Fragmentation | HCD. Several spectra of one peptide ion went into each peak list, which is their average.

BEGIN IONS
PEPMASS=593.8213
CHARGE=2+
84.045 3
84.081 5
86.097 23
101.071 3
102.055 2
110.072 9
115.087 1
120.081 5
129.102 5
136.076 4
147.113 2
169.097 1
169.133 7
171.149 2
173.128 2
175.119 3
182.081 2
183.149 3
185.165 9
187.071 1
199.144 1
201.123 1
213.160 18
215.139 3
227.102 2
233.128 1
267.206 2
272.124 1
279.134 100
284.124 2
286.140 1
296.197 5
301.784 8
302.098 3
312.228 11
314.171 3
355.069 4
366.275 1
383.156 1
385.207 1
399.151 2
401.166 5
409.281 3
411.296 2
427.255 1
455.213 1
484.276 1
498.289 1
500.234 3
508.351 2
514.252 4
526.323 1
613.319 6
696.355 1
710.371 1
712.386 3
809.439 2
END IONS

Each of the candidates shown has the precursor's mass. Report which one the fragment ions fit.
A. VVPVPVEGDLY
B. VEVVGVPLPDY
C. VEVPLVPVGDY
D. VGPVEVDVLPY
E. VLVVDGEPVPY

E - VLVVDGEPVPY. Matched b and y ions by option: 3 for A, 3 for B, 1 for C, 3 for D and 8 for E.

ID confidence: 99%
Annotation:
y2: 279.134
immonium L/I: 86.097
b2: 213.160
b3: 312.228
a2: 185.165
internal VDGE: 401.166
immonium Y: 136.076
b7: 712.386
internal DGE: 302.098
immonium E-H2O: 84.045
internal VVD: 314.171
immonium E: 102.055
internal DGEP: 399.151
internal GEP: 284.124
b8: 809.439
y1: 182.081
b4: 411.296
internal VV-CO: 171.149
internal EP: 227.102
internal LVVD: 427.255
internal VV: 199.144
internal GE: 187.071
internal VDG: 272.124
b5: 526.323